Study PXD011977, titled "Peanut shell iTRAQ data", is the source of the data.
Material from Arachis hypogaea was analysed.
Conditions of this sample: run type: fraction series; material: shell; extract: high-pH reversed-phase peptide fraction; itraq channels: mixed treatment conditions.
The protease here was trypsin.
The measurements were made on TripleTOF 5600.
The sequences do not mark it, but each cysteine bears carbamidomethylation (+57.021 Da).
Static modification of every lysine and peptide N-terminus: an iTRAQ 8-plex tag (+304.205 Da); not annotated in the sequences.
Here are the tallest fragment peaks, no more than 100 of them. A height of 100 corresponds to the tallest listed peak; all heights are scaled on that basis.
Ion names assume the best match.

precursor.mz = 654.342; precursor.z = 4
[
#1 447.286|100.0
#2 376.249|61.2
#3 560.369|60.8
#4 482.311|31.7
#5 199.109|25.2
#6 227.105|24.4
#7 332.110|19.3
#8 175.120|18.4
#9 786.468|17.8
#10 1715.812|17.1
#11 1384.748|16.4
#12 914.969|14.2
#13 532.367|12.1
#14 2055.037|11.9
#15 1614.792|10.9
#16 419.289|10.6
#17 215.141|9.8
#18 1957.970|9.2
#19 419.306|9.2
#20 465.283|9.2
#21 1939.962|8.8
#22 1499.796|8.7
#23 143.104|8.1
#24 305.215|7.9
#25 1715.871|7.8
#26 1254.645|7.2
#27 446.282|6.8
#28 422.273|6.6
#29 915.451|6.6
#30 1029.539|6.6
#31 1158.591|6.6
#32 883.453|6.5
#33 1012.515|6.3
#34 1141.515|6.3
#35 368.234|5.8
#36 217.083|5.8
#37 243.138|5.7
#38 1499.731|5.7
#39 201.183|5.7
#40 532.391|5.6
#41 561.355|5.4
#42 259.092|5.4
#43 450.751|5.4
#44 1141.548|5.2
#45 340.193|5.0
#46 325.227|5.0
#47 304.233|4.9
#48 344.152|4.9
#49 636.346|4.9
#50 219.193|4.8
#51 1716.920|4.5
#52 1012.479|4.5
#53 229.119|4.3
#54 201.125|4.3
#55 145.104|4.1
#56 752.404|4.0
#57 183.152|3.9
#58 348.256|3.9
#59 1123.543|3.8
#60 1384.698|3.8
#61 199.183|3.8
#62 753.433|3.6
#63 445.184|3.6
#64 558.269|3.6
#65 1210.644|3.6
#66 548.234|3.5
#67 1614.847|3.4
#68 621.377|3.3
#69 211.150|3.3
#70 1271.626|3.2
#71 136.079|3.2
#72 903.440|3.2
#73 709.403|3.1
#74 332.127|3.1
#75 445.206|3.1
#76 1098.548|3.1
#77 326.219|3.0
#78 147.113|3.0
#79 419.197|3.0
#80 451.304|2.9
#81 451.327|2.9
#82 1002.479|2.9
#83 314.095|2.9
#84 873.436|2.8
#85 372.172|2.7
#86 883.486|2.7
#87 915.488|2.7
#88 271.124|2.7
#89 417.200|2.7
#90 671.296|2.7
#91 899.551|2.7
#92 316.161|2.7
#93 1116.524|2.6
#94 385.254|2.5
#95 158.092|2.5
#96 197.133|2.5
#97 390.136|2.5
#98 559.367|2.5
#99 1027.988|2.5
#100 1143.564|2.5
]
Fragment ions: 175.120 is y1, 385.254 is y3, 482.311 is y4, 450.751 is y7 2+, 1029.539 is y8, 1158.591 is y9, 636.346 is y10 2+, 1384.748 is y11, 1499.796 is y12, 1614.792 is y13, 1715.871 is y14, 914.969 is y15 2+, 1957.970 is y16, 2055.037 is y17, 376.249 is b1, 447.286 is b2, 560.369 is b3, 786.468 is b5, 899.551 is b6, 158.092 is y1-NH3, 368.234 is y3-NH3, 465.283 is y4-NH3, 621.377 is y5-NH3, 883.453 is y7-NH3, 1012.515 is y8-NH3, 1141.548 is y9-NH3, 1254.645 is y10-NH3, 1939.962 is y16-H2O, 348.256 is a1, 419.289 is a2, 532.367 is a3, 199.109 is internal-PE-CO, 201.125 is internal-DL-CO, 215.141 is internal-LT, 217.083 is internal-TD, 227.105 is internal-PE, 229.119 is internal-DL, 259.092 is internal-EE, 332.110 is internal-TDD, 390.136 is internal-EEM, 548.234 is internal-EMMR, 305.215 is tag ion
Match: AALPELTDDLLEEMMRPPLR
Certainty: 0.99
Mods: only the fixed ones
Formula: C107[13C]7H192N29[15N]O35S2
Monoisotopic mass: 2613.3813 Da
Matched intensity: 71%
Backbone bonds with an ion: 16 of 19
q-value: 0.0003
Source protein: Cyanate hydratase (CYN, A0A445C6Z5)
Location: 58-77
Organism: Arachis hypogaea
Precursor neutral mass: 2613.339 Da
Order taken from the database: M14-R16, P18-L19